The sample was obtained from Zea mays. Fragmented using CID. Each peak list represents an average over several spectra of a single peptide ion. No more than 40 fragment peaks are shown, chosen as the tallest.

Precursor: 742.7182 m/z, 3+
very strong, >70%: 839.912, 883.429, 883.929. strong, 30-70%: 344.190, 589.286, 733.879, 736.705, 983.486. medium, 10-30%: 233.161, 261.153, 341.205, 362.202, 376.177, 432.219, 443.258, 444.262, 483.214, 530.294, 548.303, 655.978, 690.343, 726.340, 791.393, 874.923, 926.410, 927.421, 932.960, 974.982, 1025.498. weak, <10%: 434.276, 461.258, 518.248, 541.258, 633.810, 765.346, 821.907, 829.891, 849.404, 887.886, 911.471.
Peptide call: FLTVSPDSIQLVAEHAAANN[+0.9840]K
Confidence in the match: tentative, 55%
Also possible: FLTVSPDSIQLVAEHAAAN[+0.9840]NK [tentative, 40%]
Fragment matches for the leading candidate:
y3: 376.18
y5: 518.25
y6: 589.29
y7: 726.34
y9: 926.41
y10: 1025.50
y12^2: 633.81
y13^2: 690.34
y14^2: 733.88
y15^2: 791.39
y16^2: 839.91
y17^2: 883.43
y18^2: 932.96
y19^2: 983.49
b2: 261.15
b3: 362.20
b4: 461.26
b5: 548.30
y17-17^2: 874.92
y19-17^2: 974.98
b3-18: 344.19
b4-18: 443.26
b5-18: 530.29
a2: 233.16
precursor-18^3: 736.71
PDSIQ internal: 541.26
y17^2+i: 883.93